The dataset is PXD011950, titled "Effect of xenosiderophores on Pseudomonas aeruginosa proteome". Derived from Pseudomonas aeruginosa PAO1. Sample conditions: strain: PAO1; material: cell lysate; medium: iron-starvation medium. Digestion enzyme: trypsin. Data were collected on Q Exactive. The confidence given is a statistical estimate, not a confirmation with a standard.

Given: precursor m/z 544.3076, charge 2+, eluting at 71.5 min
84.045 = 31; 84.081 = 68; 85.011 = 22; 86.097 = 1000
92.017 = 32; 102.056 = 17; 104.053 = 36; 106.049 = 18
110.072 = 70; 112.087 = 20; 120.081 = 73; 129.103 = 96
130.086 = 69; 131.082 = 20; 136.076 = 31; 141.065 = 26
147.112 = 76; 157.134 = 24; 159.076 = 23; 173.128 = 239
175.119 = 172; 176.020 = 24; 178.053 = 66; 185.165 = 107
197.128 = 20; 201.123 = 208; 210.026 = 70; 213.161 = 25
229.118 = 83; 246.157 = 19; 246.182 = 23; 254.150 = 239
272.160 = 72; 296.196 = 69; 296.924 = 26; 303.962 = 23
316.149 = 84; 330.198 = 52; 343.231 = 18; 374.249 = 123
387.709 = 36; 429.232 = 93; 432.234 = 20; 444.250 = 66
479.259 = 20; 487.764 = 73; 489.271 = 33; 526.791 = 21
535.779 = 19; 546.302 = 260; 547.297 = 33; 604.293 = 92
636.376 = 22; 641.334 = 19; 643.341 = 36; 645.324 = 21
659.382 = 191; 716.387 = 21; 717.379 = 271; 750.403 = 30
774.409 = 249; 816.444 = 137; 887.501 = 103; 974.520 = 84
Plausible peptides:
1. LSLDIGDAKR (confidence 0.99)
Formula: C46H82N14O16
Calculated monoisotopic mass: 1086.6033 Da
Precursor error: -2.5 ppm
Explained intensity: 61%
Cleavages seen: 8 of 9
Species: Pseudomonas aeruginosa
Precursor neutral mass: 1086.601 Da
What each peak is:
84.045 = 31 (none); 84.081 = 68 (Imm-K-NH3); 85.011 = 22 (none); 86.097 = 1000 (Imm-L/I)
92.017 = 32 (none); 102.056 = 17 (none); 104.053 = 36 (none); 106.049 = 18 (none)
110.072 = 70 (none); 112.087 = 20 (Imm-R-NH3); 120.081 = 73 (none); 129.103 = 96 (none)
130.086 = 69 (none); 131.082 = 20 (none); 136.076 = 31 (none); 141.065 = 26 (none)
147.112 = 76 (none); 157.134 = 24 (none); 159.076 = 23 (none); 173.128 = 239 (a2)
175.119 = 172 (y1); 176.020 = 24 (none); 178.053 = 66 (none); 185.165 = 107 (none)
197.128 = 20 (none); 201.123 = 208 (b2); 210.026 = 70 (none); 213.161 = 25 (none)
229.118 = 83 (int LD); 246.157 = 19 (none); 246.182 = 23 (none); 254.150 = 239 (none)
272.160 = 72 (none); 296.196 = 69 (b3-H2O); 296.924 = 26 (none); 303.962 = 23 (none)
316.149 = 84 (int SLD); 330.198 = 52 (y6++); 343.231 = 18 (none); 374.249 = 123 (y3)
387.709 = 36 (y7++); 429.232 = 93 (b4); 432.234 = 20 (none); 444.250 = 66 (y8++)
479.259 = 20 (y9-NH3++); 487.764 = 73 (y9++); 489.271 = 33 (y4); 526.791 = 21 (none)
535.779 = 19 (none); 546.302 = 260 (y5); 547.297 = 33 (none); 604.293 = 92 (none)
636.376 = 22 (none); 641.334 = 19 (none); 643.341 = 36 (none); 645.324 = 21 (none)
659.382 = 191 (y6); 716.387 = 21 (none); 717.379 = 271 (none); 750.403 = 30 (none)
774.409 = 249 (y7); 816.444 = 137 (none); 887.501 = 103 (y8); 974.520 = 84 (y9)